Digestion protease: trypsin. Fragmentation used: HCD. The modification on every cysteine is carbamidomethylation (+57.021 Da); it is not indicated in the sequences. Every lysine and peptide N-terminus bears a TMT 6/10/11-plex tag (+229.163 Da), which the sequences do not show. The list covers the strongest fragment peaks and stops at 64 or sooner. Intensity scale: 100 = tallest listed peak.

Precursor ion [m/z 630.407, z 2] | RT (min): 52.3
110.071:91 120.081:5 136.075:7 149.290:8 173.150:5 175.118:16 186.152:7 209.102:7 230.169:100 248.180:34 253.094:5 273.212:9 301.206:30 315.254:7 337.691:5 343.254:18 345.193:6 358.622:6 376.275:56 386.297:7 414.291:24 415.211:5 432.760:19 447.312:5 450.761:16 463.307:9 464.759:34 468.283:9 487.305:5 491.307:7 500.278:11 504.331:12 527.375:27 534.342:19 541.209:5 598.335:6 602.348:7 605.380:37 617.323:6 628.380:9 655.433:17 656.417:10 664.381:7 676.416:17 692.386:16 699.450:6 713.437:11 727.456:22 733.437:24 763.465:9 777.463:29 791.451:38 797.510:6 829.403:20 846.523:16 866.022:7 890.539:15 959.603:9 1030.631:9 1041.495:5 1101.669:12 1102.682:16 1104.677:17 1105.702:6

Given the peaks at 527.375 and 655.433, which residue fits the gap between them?
Observed 128.058, residue mass 128.059, matched to glutamine (Q).

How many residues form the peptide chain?
Residue count: 8.

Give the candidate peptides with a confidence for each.
ALLQAASK 0.99

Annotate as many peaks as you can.
230.169 [intact tag]; 376.275 [y1]; 605.380 [y4]; 301.206 [b1]; 527.375 [b3]; 414.291 [b2]; 733.437 [y5]; 534.342 [y3]; 655.433 [b4]; 846.523 [y6]; 463.307 [y2]; 959.603 [y7]; 273.212 [a1]; 386.297 [a2]; 797.510 [b6]